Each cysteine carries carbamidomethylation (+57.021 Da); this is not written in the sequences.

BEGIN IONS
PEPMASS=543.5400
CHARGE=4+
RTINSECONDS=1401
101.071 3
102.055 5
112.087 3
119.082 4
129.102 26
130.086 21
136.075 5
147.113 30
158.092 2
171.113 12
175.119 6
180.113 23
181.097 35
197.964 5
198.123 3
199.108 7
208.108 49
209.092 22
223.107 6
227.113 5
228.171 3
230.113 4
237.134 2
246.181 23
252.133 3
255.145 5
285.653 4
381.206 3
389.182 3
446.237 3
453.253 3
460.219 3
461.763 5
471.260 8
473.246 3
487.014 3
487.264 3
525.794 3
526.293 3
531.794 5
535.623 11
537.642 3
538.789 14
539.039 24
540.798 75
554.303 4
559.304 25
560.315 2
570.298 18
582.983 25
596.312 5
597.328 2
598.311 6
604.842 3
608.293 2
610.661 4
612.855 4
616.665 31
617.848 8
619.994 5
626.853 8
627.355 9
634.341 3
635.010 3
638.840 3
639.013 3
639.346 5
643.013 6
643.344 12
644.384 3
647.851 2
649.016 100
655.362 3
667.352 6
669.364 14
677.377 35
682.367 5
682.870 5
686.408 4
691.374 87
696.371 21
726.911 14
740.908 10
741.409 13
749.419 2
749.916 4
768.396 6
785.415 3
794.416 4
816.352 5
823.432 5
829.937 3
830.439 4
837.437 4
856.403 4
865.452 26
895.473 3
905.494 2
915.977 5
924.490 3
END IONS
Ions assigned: 649.016 y(20)+++, 540.798 y(11)++, 208.108 b(2)-H2O, 181.097 int PT-H2O, 616.665 y(19)+++, 865.452 y(18)-NH3++, 582.983 y(18)+++, 559.304 y(17)+++, 539.039 p-NH3++++, 209.092 b(2)-NH3, 696.371 y(14)++, 570.298 y(6), 669.364 y(7), 538.789 p-H2O++++, 171.113 int PT-CO, 535.623 y(16)+++, 199.108 int PT, 175.119 y(1), 598.311 y(12)++, 255.145 y(2)-NH3, 531.794 y(11)-H2O++, 461.763 y(9)++, 639.346 y(13)-H2O++ isotope, 915.977 y(19)-NH3++, 830.439 y(17)-NH3++ isotope, 285.653 y(6)++, 554.303 int PTAAGR, 794.416 y(16)-NH3++, 487.014 y(20)++++, 829.937 y(17)-NH3++, 638.840 y(13)-H2O++, 487.264 y(20)++++ isotope, 453.253 y(9)-NH3++, 924.490 y(19)++, 101.071 a(1), 198.123 a(2), 473.246 y(5), 381.206 b(8)-H2O++, 112.087 immonium R-NH3, 905.494 y(9)-NH3, 158.092 y(1)-NH3, 647.851 y(13)++
Top hit: QPPTAAGRPVDASPRVPGGSPR with an M+1 precursor [more likely than not] or Q[Deamidated]PPTAAGRPVDASPRVPGGSPR [less likely]

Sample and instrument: Source organism: Homo sapiens. The sample: strain: HEK293; material: cells; extract: total proteome; method: SILAC labelling; fraction: 05. Enzymatic digestion was performed using trypsin. These are HCD spectra.